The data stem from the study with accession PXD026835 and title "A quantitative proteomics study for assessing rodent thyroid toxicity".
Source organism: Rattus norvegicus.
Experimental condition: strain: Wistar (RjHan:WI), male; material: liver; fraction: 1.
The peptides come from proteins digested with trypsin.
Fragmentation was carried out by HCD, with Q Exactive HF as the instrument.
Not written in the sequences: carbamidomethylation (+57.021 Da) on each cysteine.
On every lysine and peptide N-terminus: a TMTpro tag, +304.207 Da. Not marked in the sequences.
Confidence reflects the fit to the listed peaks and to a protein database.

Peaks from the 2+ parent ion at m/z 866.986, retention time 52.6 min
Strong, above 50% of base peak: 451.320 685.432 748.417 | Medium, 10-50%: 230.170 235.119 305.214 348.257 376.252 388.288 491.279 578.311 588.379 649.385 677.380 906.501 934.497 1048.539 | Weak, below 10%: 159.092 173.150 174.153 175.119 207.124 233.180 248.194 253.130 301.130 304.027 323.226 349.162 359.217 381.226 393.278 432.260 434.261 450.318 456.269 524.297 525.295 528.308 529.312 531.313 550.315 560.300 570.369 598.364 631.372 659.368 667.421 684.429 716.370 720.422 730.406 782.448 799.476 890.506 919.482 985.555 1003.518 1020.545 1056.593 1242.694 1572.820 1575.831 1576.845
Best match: ADSVAWNPHK (confidence 0.99)
Share of listed intensity explained: 81%
Bonds covered: 9 of 9
Order taken from the database: none
Marked peaks: 451.32: y1 +K | 588.38: y2 +H | 685.43: y3 +P | 799.48: y4 +N | 985.56: y5 +W | 1056.59: y6 +A | 1242.69: y8 +SV | 376.25: b1 +A | 491.28: b2 +D | 578.31: b3 +S | 677.38: b4 +V | 748.42: b5 +A | 934.50: b6 +W | 1048.54: b7 +N | 570.37: y2-H2O | 667.42: y3-H2O | 782.45: y4-NH3 | 560.30: b3-H2O | 659.37: b4-H2O | 730.41: b5-H2O | 348.26: a1 | 550.32: a3 | 649.39: a4 | 720.42: a5 | 906.50: a6 | 1020.55: a7 | 207.12: internal PH-CO | 235.12: internal PH | 301.13: internal WN | 349.16: internal NPH | 159.09: immonium W | 305.21: intact tag